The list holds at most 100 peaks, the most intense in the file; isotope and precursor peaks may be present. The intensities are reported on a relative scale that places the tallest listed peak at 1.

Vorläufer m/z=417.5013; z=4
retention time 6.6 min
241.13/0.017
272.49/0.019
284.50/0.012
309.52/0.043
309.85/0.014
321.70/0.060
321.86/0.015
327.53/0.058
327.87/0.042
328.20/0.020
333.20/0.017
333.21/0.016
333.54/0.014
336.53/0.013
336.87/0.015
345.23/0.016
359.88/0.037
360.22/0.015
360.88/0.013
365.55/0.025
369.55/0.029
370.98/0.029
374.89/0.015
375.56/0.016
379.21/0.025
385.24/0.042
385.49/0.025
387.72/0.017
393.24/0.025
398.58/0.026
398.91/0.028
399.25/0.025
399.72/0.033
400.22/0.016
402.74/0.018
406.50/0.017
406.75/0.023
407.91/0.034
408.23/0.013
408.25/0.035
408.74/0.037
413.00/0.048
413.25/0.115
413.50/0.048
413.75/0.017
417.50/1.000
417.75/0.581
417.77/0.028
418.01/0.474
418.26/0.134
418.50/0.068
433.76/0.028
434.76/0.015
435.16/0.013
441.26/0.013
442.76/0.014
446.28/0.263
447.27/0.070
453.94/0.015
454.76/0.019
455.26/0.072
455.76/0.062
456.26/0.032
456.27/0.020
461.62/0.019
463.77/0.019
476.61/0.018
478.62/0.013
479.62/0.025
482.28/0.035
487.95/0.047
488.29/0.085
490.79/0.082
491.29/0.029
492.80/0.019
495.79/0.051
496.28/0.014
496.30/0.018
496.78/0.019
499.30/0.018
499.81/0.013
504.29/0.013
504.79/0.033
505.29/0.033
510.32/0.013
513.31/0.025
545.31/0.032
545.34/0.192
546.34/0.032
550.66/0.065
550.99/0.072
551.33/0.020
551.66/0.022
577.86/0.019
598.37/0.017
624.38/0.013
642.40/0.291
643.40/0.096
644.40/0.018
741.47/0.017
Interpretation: ERARERKVPVTRIG
Match confidence: 99%
Mods: none; Monoisotopic mass: 1665.9751 Da; Precursor error: +0.6 ppm; Matched intensity: 70%; Bonds covered: 8 of 13; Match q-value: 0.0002; Order not fixed by the main ion series: R2-R4, E5-R6, R12-G14
What each peak is: 309.52 -> b7+++; 309.85 -> b7+++ isotope; 321.70 -> y6++; 328.20 -> y3-NH3; 345.23 -> y3; 374.89 -> b9+++; 385.24 -> y13++++; 385.49 -> y13++++ isotope; 399.72 -> b6++; 400.22 -> b6++ isotope; 407.91 -> b10+++; 408.25 -> b10+++ isotope; 413.00 -> p-H2O++++; 413.25 -> p-NH3++++; 413.50 -> p-NH3++++ isotope; 413.75 -> p-NH3++++ 2nd isotope; 417.50 -> p++++; 417.75 -> p++++ isotope; 418.01 -> p++++ 2nd isotope; 418.26 -> p++++ 3rd isotope; 446.28 -> y4; 454.76 -> b7-H2O++; 455.26 -> b7-NH3++; 455.76 -> b7-NH3++ isotope; 456.26 -> b7-NH3++ 2nd isotope; 463.77 -> b7++; 504.29 -> b8-H2O++; 504.79 -> b8-NH3++; 505.29 -> b8-NH3++ isotope; 513.31 -> b8++; 545.34 -> y5; 546.34 -> y5 isotope; 577.86 -> y10++; 624.38 -> y6-H2O; 642.40 -> y6; 643.40 -> y6 isotope; 644.40 -> y6 2nd isotope; 741.47 -> y7

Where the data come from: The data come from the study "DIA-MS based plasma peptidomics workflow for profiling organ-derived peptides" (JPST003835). Taxonomy: Mus musculus. Keep in mind that nobody digested this sample with a protease before measuring it. Instrument for these spectra: timsTOF HT.